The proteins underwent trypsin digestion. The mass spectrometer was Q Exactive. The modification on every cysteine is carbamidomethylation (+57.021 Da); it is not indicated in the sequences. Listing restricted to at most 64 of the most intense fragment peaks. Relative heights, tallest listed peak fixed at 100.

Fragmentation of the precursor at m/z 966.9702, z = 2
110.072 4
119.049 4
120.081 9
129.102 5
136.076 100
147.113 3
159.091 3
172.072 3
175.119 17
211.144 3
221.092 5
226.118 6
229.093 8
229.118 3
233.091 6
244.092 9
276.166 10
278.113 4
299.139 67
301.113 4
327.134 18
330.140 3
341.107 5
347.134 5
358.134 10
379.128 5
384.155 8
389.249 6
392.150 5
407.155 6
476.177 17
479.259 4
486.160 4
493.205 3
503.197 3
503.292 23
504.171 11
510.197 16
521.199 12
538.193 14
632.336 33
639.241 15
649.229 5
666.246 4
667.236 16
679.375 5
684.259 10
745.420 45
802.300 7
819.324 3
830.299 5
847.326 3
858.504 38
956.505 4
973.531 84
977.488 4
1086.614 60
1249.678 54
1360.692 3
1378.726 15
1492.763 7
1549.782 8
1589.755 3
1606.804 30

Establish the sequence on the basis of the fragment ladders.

With m/z 966.9702 and charge 2+, the precursor has a neutral mass of 1931.926 Da.

y ladder (C-terminus first), start = water + proton (19.018):
y1 175.119: +156.101 = R
y2 276.166: +101.047 = T
y3 389.249: +113.083 = L/I
y4 503.292: +114.043 = N
y5 632.336: +129.044 = E
y6 745.420: +113.084 = L/I
y7 858.504: +113.084 = L/I
y8 973.531: +115.027 = D
y9 1086.614: +113.083 = L/I
y10 1249.678: +163.064 = Y
y11 1378.726: +129.048 = E
y12 1492.763: +114.037 = N
y13 1549.782: +57.019 = G
y14 1606.804: +57.022 = G
Gap from the last y ion to MH+: 326.13 = possibly Y + Y

The b series is read from the N-terminus and starts from a proton (1.007):
b2 327.134: +326.127 = possibly Y + Y
b3 384.155: +57.021 = G
b? 684.259: +300.104 = a mass that would fit H + Y, or N + W
b? 847.326: +163.067 = Y

These steps get as far as [326.127 Da]GGNEYLDLLENLTR, leaving the gaps open. Mass does not tell L from I, so L stands for either.

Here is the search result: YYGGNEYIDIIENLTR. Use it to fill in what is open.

- YY: calculated 326.127, observed 326.127
Calculated mass 1931.927 Da; observed 1931.926 Da.

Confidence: confident, 99%
Annotation: 136.08 Y immonium, 973.53 y8, 299.14 a2, 1086.61 y9, 1249.68 y10, 745.42 y6, 858.50 y7, 632.34 y5, 1606.80 y14, 503.29 y4, 327.13 b2, 175.12 y1, 667.24 b6-NH3, 1378.73 y11, 538.19 b5-NH3, 276.17 y2, 358.13 int(GGNE), 684.26 b6, 244.09 int(NE), 384.16 b3, 1549.78 y13, 229.09 int(GGN), 1492.76 y12, 389.25 y3, 407.16 int(NEY), 830.30 b7-NH3, 221.09 int(YG), 666.25 b6-H2O, 278.11 int(YGG), 301.11 int(GNE), 956.51 y8-NH3, 172.07 int(GN), 229.12 int(ID), 847.33 b7